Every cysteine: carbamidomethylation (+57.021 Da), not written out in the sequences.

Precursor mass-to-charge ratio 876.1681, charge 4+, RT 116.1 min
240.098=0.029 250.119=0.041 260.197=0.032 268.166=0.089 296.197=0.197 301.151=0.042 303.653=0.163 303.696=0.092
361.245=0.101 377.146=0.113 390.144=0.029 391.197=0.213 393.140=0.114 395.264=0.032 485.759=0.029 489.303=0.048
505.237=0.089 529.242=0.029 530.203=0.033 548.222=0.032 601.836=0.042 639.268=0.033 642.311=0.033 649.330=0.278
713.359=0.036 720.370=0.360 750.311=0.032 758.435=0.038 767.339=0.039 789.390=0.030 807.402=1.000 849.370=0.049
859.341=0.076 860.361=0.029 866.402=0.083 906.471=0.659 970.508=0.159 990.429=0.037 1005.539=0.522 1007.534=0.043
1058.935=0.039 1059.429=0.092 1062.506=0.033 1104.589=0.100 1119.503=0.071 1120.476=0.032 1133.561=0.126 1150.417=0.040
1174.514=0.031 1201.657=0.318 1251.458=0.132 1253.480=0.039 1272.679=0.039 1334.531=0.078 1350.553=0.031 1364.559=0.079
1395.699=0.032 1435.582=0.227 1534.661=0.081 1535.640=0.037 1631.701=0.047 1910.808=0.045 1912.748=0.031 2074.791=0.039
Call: NLYNDFVTCMNTDERQDIAPVVVSACQTLK
Estimated confidence: 99%
Formula: C148H237N41O51S3; Calculated monoisotopic mass: 3500.6374 Da; Precursor mass error: +1.7 ppm; Cleavages seen: 14 of 29; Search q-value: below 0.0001; Protein: DUF1836 domain-containing protein (IGS65_003490, A0AAX1K5D8); Position in protein: 100-129
Interpreted peaks: {"y7": 807.402, "y8": 906.471, "y9": 1005.539, "y6": 720.370, "y11": 1201.657, "y5": 649.330, "b3": 391.197, "int PVV": 296.197, "int YND": 393.140, "int NDF": 377.146, "y3": 361.245, "b17^2+ iso1": 1059.429, "b4": 505.237, "int APV": 268.166, "b7": 866.402, "b7-17": 849.370, "y4": 489.303, "b6": 767.339, "b17^2+": 1058.935, "b6-17": 750.311, "y2": 260.197, "int PVVV": 395.264, "y7-18": 789.390, "int CQT": 390.144}

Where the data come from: Taxonomy: Streptococcus mutans serotype C. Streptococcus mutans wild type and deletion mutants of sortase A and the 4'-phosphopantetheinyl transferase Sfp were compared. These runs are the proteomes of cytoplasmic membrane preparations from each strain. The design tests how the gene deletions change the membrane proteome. Sample conditions: material: cytoplasmic membrane; medium: Terleckyj defined medium; genotype: wild type. Digestion enzyme: trypsin. The spectra were recorded on Q Exactive HF.